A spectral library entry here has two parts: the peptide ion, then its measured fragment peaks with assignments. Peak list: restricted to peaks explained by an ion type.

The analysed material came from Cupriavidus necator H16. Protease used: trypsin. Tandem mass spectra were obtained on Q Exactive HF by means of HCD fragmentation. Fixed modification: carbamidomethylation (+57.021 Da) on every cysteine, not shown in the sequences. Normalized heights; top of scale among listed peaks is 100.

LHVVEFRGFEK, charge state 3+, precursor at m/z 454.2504
102.06 11 Imm-E
110.07 56 Imm-H
120.08 14 Imm-F
129.10 42 y1-H2O
130.09 34 y1-NH3
147.11 37 y1
171.15 36 internal VV-CO
199.14 15 internal VV
201.12 9 internal VE-CO
209.14 26 internal HV-CO
223.16 31 a2
229.12 5 internal VE
237.13 25 internal HV
251.15 93 b2
258.14 5 y2-H2O
276.16 3 y2
336.20 4 internal HVV
350.22 20 b3
383.21 1 y6-H2O 2+
392.21 31 y6 2+
416.56 100 y10 3+
449.29 3 b4
456.73 5 y7 2+
465.24 5 internal HVVE
480.25 3 y4
506.27 44 y8 2+
543.30 3 b9 2+
547.28 4 y9-NH3 2+
555.80 67 y9 2+
578.33 3 b5
607.82 4 b10 2+
624.33 14 y10 2+
636.35 1 y5
783.42 13 y6
894.45 6 y7-H2O
912.46 38 y7
993.51 1 y8-H2O
1011.53 22 y8
1110.59 3 y9
Probability correct: 0.99